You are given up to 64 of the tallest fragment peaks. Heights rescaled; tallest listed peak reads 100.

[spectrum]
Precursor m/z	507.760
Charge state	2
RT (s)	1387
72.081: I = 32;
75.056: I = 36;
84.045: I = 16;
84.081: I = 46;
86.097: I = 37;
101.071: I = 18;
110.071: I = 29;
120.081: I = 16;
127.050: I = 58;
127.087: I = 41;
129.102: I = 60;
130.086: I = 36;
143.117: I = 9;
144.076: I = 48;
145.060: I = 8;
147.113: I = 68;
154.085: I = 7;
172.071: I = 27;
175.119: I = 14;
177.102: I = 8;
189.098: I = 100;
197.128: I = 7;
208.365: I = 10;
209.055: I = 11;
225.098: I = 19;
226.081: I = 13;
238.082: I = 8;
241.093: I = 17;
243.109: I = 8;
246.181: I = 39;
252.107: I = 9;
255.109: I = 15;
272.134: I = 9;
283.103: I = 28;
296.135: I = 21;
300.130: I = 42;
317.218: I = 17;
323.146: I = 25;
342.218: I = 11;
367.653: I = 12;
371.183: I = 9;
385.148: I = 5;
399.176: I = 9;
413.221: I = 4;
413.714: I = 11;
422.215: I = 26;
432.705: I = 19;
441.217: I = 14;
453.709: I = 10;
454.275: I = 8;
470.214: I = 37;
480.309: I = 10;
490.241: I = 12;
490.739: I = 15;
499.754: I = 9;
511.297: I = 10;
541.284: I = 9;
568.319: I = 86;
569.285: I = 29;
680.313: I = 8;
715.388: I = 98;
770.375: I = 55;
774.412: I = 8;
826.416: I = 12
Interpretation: (+57.02)-NQFGGHAVK, 90%
Mods: carbamidomethylation on the N-terminus | Monoisotopic mass: 1013.5043 Da | Share of listed intensity explained: 52% | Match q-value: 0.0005
Ions assigned: {"72.081": "V immonium", "84.045": "Q-NH3 immonium", "84.081": "K-NH3 immonium", "101.071": "Q immonium", "110.071": "H immonium", "120.081": "F immonium", "129.102": "y1-H2O", "130.086": "y1-NH3", "144.076": "a1", "147.113": "y1", "172.071": "b1", "246.181": "y2", "252.107": "internal-GGH", "272.134": "a2", "283.103": "b2-NH3", "300.130": "b2", "317.218": "y3", "323.146": "internal-GGHA", "399.176": "internal-FGGH", "413.714": "y8-NH3²⁺", "454.275": "y4", "511.297": "y5", "568.319": "y6", "715.388": "y7", "826.416": "y8-NH3"}

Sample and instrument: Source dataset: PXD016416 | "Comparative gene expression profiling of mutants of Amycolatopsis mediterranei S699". The sample is from Amycolatopsis mediterranei S699. Conditions of this sample: material: cells. Protease used: trypsin. Instrument used: Q Exactive.